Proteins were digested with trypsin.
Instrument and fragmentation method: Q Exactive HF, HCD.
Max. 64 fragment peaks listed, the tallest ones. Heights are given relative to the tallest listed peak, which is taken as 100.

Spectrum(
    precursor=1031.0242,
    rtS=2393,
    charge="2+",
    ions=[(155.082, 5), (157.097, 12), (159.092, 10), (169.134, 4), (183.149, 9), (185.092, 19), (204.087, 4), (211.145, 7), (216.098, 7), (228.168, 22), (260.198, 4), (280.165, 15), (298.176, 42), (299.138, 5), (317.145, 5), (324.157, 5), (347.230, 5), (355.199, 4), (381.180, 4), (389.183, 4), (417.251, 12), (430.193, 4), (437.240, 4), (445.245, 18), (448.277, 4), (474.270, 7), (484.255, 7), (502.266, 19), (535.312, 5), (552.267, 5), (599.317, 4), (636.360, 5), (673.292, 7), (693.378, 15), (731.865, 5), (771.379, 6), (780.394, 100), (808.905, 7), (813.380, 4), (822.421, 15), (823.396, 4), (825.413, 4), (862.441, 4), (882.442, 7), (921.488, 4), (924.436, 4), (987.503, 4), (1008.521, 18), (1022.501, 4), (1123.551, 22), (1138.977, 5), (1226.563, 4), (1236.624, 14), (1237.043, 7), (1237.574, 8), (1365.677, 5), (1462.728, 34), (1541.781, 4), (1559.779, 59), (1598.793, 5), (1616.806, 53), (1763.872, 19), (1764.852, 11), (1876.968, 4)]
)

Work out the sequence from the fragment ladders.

Neutral precursor mass: 2060.034 Da, from m/z 1031.0242 at charge 2+.

y ladder, starting at 19.018 for water plus a proton, read from the C-terminus:
y2 260.198: +241.180 = possibly K + L/I (order not shown)
y3 347.230: +87.032 = S
y4 448.277: +101.047 = T
y5 535.312: +87.035 = S
y6 636.360: +101.048 = T
y7 693.378: +57.018 = G
y8 822.421: +129.043 = E
y9 921.488: +99.067 = V
y10 1008.521: +87.033 = S
y11 1123.551: +115.030 = D
y12 1236.624: +113.073 = L/I
y13 1365.677: +129.053 = E
y14 1462.728: +97.051 = P
y15 1559.779: +97.051 = P
y16 1616.806: +57.027 = G
y17 1763.872: +147.066 = F
y18 1876.968: +113.096 = L/I
Going from the last y ion to the whole peptide (MH+): 184.07 = possibly P + S (order not shown)

We read the b series from the N-terminus, starting from a proton (1.007):
b2 185.092: +184.085 = possibly P + S (order not shown)
b3 298.176: +113.084 = L/I
b4 445.245: +147.069 = F
b5 502.266: +57.021 = G
b6 599.317: +97.051 = P
b8 825.413: +226.096 = possibly E + P (order not shown)

What the steps support is [184.085]LFGPPELDSVEGTSTS[241.180]; they leave the rest open. L = Leu or Ile.

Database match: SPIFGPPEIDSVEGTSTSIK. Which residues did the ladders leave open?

184.085 Da is SP, whose residues add up to 184.085.
241.180 Da is IK, whose residues add up to 241.179.
The peptide's calculated mass is 2060.031 Da.

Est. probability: 99%
Peaks accounted for: int GP = 155.082; a2 = 157.097; int PI-28 = 183.149; b2 = 185.092; int PI = 211.145; y2 = 260.198; b3-18 = 280.165; b3 = 298.176; int PPE = 324.157; y3 = 347.230; int GPPE = 381.180; a4 = 417.251; int PPEI = 437.240; b4 = 445.245; y4 = 448.277; a5 = 474.270; b5-18 = 484.255; b5 = 502.266; y5 = 535.312; int PPEID = 552.267; b6 = 599.317; y6 = 636.360; y7 = 693.378; y14^2+ = 731.865; y15^2+ = 780.394; y16^2+ = 808.905; y8 = 822.421; b8 = 825.413; y17^2+ = 882.442; y9 = 921.488; y19^2+ = 987.503; y10 = 1008.521; p-17^2+ = 1022.501; y11 = 1123.551; y12 = 1236.624; y13 = 1365.677; y14 = 1462.728; y15-18 = 1541.781; y15 = 1559.779; y16-18 = 1598.793; y16 = 1616.806; y17 = 1763.872; y18 = 1876.968